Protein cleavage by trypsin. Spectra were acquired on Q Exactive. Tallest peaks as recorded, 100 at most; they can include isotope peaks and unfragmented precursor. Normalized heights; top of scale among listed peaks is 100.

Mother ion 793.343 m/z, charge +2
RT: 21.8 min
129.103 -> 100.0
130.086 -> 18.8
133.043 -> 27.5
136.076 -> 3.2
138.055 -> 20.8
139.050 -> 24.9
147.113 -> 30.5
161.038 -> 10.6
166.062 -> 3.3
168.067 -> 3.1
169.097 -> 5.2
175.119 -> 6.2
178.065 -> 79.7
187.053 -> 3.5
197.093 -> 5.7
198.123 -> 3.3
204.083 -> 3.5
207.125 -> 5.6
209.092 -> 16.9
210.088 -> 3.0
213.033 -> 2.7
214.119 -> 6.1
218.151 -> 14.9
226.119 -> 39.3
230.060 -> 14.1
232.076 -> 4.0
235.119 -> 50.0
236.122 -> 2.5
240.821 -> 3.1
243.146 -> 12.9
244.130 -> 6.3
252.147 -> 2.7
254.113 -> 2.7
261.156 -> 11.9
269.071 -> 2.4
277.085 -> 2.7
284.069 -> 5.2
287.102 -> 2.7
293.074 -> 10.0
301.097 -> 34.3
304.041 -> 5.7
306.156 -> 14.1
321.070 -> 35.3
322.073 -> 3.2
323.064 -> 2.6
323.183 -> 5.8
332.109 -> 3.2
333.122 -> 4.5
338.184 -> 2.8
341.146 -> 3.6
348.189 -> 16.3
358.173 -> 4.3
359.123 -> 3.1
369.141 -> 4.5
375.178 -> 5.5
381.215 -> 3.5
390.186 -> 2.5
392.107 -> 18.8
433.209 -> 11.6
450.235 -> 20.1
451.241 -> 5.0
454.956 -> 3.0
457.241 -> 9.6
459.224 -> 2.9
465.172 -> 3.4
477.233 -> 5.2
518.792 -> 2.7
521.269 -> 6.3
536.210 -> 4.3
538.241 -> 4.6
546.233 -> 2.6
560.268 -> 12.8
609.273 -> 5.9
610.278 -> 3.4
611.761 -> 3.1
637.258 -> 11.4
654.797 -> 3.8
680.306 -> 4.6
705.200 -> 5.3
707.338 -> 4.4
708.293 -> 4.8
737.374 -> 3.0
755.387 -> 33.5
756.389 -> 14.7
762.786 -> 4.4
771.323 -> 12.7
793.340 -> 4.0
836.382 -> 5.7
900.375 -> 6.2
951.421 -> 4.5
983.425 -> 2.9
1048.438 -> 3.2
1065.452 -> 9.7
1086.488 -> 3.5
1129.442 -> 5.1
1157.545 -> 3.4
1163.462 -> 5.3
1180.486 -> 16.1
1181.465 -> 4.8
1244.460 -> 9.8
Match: VNKDNDEFM(ox)ESNK (probable, 90%)
Modified residues: oxidation on M9; Calculated monoisotopic mass: 1584.6726 Da; Matched intensity: 29%; Cleavages seen: 9 of 12; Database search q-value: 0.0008; Order taken from the database: V1-N2, N5-D6, F8-M9
Fragment assignments: 129.10 is y1-H2O+ | 130.09 is y1-NH3+ | 147.11 is y1+ | 197.09 is b2-NH3+ | 214.12 is b2+ | 243.15 is y2-H2O+ | 244.13 is y2-NH3+ | 261.16 is y2+ | 348.19 is y3+ | 457.24 is b4+ | 459.22 is y4-H2O+ | 477.23 is y4+ | 546.23 is b9-H2O++ | 560.27 is y5-CH4SO+ | 707.34 is y6-CH4SO+ | 771.32 is y6+ | 793.34 is prec++ | 836.38 is y7-CH4SO+ | 900.38 is y7+ | 1065.45 is y9-CH4SO+ | 1129.44 is y9+ | 1244.46 is y10+